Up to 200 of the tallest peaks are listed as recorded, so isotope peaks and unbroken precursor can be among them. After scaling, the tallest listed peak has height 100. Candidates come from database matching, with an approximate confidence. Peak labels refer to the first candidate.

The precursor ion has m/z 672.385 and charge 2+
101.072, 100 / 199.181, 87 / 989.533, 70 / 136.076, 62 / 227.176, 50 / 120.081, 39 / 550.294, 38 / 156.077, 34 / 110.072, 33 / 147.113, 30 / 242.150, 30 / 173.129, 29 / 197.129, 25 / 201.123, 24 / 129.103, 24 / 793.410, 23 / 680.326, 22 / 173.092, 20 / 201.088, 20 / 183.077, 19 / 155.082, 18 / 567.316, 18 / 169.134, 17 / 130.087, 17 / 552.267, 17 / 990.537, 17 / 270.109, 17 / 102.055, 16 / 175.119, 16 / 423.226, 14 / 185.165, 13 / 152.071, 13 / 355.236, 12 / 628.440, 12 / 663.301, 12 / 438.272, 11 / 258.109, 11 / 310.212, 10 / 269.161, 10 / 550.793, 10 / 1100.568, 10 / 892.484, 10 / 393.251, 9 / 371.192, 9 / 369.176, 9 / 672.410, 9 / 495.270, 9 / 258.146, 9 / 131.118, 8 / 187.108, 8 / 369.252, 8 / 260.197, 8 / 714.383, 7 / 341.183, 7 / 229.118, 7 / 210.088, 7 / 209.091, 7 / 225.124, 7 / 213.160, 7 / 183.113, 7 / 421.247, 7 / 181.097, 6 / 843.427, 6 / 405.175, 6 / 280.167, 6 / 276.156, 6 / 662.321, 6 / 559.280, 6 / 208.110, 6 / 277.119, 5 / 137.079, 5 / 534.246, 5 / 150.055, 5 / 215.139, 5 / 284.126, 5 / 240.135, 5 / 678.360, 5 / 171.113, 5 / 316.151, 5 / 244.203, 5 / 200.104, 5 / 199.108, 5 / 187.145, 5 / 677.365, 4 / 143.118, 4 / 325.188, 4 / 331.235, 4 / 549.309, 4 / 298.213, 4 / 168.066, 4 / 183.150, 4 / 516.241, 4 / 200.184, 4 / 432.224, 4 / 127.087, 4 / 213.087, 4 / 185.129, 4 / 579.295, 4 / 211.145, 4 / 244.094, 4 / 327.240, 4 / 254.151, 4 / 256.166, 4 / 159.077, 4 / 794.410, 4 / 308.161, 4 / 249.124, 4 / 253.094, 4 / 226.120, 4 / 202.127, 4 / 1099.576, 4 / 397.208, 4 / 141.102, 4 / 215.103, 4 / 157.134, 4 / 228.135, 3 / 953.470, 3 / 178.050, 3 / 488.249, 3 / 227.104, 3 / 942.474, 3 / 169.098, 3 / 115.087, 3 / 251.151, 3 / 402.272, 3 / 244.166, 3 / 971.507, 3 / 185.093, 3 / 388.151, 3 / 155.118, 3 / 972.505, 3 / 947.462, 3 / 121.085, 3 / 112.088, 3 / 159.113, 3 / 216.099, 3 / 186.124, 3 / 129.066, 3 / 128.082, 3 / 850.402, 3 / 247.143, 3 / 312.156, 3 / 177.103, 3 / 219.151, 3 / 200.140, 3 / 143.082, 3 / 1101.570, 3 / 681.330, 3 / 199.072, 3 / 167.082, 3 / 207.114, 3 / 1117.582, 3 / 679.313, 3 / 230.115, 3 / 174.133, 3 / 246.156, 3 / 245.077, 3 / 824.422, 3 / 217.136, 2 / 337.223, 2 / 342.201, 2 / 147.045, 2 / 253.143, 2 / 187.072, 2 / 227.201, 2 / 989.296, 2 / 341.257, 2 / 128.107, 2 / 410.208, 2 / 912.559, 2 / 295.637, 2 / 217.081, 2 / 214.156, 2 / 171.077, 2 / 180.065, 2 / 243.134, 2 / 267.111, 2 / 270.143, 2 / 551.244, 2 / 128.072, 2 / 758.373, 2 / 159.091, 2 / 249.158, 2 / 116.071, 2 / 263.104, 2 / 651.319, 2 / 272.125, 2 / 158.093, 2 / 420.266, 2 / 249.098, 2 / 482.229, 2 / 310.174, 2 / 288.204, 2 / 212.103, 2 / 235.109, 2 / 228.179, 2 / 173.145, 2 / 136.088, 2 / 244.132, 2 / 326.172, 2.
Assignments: {"147.11": "y1 +K", "276.16": "y2 +E", "423.23": "y3 +F", "552.27": "y4 +E", "680.33": "y5 +Q", "793.41": "y6 +I", "397.21": "y6²⁺", "892.48": "y7 +V", "989.53": "y8 +P", "495.27": "y8²⁺", "1117.58": "y9 +Q", "227.18": "b2 +IL", "355.24": "b3 +Q", "129.10": "y1-H2O", "130.09": "y1-NH3", "258.15": "y2-H2O", "662.32": "y5-H2O", "663.30": "y5-NH3", "1099.58": "y9-H2O", "1100.57": "y9-NH3", "550.29": "y9-H2O²⁺", "337.22": "b3-H2O", "199.18": "a2", "327.24": "a3", "310.21": "int(PVI)", "325.19": "int(QPV)", "371.19": "int(IQE)", "405.18": "int(QEF)", "438.27": "int(LQPV)", "567.32": "int(PVIQE)", "714.38": "int(PVIQEF)", "101.07": "imm Q", "102.06": "imm E", "120.08": "imm F", "121.09": "imm F isotope", "200.18": "a2 isotope", "228.18": "b2 isotope", "550.79": "y9-H2O²⁺ isotope", "681.33": "y5 isotope", "794.41": "y6 isotope", "990.54": "y8 isotope", "1101.57": "y9-NH3 isotope"}
Best candidate: ILQPVIQEFEK 0.99
Chemical formula: C63H102N14O18
Calculated monoisotopic mass: 1342.7497 Da
Explained intensity: 44%
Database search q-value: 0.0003
Protein match: Cullin-2 (cul-2, Q17390)
Position in protein: 580-590
Organism: Caenorhabditis elegans

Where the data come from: The study's record names Caenorhabditis elegans and Homo sapiens. Digestion of the proteins employed trypsin. The instrument was Q Exactive HF, and the fragmentation method was HCD.